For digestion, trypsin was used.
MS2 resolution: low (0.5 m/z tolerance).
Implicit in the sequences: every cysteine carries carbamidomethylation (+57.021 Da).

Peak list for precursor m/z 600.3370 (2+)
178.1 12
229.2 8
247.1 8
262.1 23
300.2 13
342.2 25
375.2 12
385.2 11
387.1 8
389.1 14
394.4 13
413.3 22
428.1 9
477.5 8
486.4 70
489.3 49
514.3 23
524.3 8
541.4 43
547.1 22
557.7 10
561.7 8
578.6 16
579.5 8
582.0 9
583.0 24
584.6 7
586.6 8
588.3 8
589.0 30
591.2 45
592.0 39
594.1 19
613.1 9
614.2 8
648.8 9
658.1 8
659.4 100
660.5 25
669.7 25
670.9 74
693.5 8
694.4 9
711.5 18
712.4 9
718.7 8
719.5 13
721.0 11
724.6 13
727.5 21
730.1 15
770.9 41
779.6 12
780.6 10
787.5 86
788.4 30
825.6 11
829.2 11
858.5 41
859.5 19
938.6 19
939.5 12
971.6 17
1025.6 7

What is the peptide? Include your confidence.
IDLAQGLNISR
Conf.: almost certain

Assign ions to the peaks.
229.2 -> b2, 262.1 -> y2, 342.2 -> b3, 375.2 -> y3, 385.2 -> a4, 394.4 -> y7(2+), 413.3 -> b4, 486.4 -> y9(2+), 489.3 -> y4, 524.3 -> b5-17, 541.4 -> b5, 584.6 -> y5-18, 591.2 -> prec-18(2+), 659.4 -> y6, 660.5 -> y6 13C, 693.5 -> b7-18, 694.4 -> b7-17, 711.5 -> b7, 712.4 -> b7 13C, 787.5 -> y7, 788.4 -> y7 13C, 825.6 -> b8, 858.5 -> y8, 859.5 -> y8 13C, 938.6 -> b9, 939.5 -> b9 13C, 971.6 -> y9, 1025.6 -> b10

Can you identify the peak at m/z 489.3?
m/z 489.3, ion y4, the last 4 residues (NISR), charge 1+.

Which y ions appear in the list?
y2, y3, y4, y6, y7, y8 and y9.

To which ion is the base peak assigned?
The m/z 659.4 peak is y6, meaning the last 6 residues (GLNISR), charge 1+.

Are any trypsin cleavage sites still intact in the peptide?
There are none.